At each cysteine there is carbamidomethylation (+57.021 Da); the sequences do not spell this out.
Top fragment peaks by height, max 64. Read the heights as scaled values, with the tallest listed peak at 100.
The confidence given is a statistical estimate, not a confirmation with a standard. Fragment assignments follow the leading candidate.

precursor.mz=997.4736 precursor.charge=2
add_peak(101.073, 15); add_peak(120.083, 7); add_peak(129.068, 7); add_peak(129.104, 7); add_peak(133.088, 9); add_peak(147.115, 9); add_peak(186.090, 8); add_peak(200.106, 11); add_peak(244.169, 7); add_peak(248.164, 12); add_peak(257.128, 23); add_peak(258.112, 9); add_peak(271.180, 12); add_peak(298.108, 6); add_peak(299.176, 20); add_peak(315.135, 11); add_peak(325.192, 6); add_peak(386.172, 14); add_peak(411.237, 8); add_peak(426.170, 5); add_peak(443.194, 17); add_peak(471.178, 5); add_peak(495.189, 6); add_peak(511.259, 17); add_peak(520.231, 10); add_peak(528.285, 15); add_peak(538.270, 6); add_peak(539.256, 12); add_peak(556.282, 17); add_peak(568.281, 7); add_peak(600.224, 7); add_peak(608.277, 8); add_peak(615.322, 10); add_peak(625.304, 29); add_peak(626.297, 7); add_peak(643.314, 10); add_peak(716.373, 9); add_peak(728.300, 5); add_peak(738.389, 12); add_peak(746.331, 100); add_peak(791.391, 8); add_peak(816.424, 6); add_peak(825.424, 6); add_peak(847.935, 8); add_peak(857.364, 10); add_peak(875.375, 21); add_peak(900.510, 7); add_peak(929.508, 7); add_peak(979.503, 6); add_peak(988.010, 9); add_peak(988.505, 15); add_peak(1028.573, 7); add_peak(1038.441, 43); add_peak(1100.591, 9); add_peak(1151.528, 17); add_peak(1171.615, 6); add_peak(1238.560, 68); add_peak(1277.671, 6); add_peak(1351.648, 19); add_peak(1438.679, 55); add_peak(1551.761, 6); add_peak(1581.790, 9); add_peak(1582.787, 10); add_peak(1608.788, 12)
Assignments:
  147.115 y(1) +K
  520.231 y(4) +DEE
  746.331 y(6) +PE
  875.375 y(7) +E
  1038.441 y(8) +Y
  1151.528 y(9) +I
  1238.560 y(10) +S
  1351.648 y(11) +I
  1438.679 y(12) +S
  1551.761 y(13) +I
  1608.788 y(14) +G
  129.068 b(2) +AG
  257.128 b(3) +Q
  386.172 b(4) +E
  443.194 b(5) +G
  556.282 b(6) +I
  643.314 b(7) +S
  129.104 y(1)-H2O
  857.364 y(7)-H2O
  426.170 b(5)-NH3
  538.270 b(6)-H2O
  539.256 b(6)-NH3
  625.304 b(7)-H2O
  738.389 b(8)-H2O
  825.424 b(9)-H2O
  101.073 a(2)
  528.285 a(6)
  186.090 int GQ
  258.112 int QE
  315.135 int GQE
  471.178 int EPED
  600.224 int PEDEE
Suggested sequence: AGQEGISISIYEPEDEEK (90%)
Modifications: none
Calculated monoisotopic mass: 1992.9164 Da
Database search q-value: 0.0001
Source protein: DEAD-box ATP-dependent RNA helicase CshB (cshB, A0A1D2K914)
Position in protein: 340-357
Probable co-eluting peptide: AGAVIGTDHAAEAITGFYTK/2 at m/z 997.02, with b(3) 200.106, y(2) 248.164, b(4) 299.176, y(5) 615.322, y(6) 716.373, y(11) 1171.615, b(14) 1277.671

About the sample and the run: Sample conditions: material: bacterial cells; medium: meat simulation medium; time: exponential growth phase. Digestion was done with trypsin. These are HCD spectra acquired on Q Exactive HF-X.